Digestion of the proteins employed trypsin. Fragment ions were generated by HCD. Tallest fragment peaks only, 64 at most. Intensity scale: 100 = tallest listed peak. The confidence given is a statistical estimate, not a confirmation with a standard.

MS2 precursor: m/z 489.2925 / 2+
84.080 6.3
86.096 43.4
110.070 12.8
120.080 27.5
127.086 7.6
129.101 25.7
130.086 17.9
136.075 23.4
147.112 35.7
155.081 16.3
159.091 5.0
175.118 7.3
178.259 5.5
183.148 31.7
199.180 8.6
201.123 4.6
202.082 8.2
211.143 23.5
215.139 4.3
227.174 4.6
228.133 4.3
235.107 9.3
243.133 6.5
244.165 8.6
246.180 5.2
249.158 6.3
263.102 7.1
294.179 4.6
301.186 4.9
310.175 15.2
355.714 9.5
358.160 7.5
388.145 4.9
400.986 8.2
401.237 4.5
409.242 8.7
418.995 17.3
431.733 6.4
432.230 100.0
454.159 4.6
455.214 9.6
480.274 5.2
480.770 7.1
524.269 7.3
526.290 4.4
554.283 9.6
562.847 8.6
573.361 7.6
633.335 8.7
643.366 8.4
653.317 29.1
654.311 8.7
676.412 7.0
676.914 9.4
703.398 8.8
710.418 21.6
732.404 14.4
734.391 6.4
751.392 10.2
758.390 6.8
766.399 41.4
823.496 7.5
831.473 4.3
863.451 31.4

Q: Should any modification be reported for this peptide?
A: Negative.

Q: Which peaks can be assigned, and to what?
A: y1 = 147.112, y2 = 246.180, y5 = 573.361, y6 = 710.418, y6 2+ = 355.714, y7 = 823.496, b2 = 155.081, b6 = 633.335, b7 = 732.404, b8 = 831.473, y1-H2O = 129.101, y1-NH3 = 130.086, a2 = 127.086, K-NH3 immonium = 84.080, L/I immonium = 86.096, H immonium = 110.070

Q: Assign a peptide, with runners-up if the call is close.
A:
1. GPIHLDVVK (0.99)